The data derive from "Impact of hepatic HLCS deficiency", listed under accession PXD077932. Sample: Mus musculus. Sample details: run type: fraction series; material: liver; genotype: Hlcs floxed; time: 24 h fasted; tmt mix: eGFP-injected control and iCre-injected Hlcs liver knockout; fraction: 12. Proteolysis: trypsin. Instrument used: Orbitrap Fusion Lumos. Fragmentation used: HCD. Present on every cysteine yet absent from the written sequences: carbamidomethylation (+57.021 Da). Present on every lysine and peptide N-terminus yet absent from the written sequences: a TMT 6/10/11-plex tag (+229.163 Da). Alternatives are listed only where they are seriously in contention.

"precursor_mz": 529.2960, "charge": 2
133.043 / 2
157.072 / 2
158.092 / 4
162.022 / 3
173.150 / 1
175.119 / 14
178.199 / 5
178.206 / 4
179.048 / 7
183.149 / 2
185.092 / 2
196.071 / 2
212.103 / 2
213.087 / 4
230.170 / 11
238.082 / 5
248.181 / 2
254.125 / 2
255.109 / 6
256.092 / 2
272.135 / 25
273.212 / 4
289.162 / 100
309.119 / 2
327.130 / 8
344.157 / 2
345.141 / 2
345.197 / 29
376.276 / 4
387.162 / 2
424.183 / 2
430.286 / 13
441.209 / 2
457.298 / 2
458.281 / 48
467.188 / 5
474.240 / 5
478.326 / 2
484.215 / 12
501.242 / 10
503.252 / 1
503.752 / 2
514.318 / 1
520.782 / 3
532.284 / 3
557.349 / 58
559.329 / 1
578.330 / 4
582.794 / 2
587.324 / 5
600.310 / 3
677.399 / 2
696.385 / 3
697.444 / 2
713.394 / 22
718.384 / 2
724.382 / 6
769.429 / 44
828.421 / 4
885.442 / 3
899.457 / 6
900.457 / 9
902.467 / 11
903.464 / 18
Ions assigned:
m/z 158.09: y_1-NH3+
m/z 175.12: y_1+
m/z 185.09: int PD-CO
m/z 213.09: int PD
m/z 230.17: whole tag
m/z 272.14: y_2-NH3+
m/z 289.16: y_2+
m/z 327.13: int PDN
m/z 345.20: b_1+
m/z 387.16: y_3-NH3+
m/z 430.29: a_2+
m/z 458.28: b_2+
m/z 484.22: y_4-NH3+
m/z 501.24: y_4+
m/z 520.78: parent-NH3++
m/z 557.35: b_3+
m/z 600.31: y_5+
m/z 713.39: y_6+
m/z 769.43: b_5+
Sequences that fit:
1) DLVPDNR (prob. 0.99)
Modified residues: only the fixed ones
Calculated mass: 1056.5767 Da
Bonds covered: 5 of 6
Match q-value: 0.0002
Protein match: RNA transcription, translation and transport factor protein (RTRAF, Q9CQE8)
Precursor neutral mass: 1056.577 Da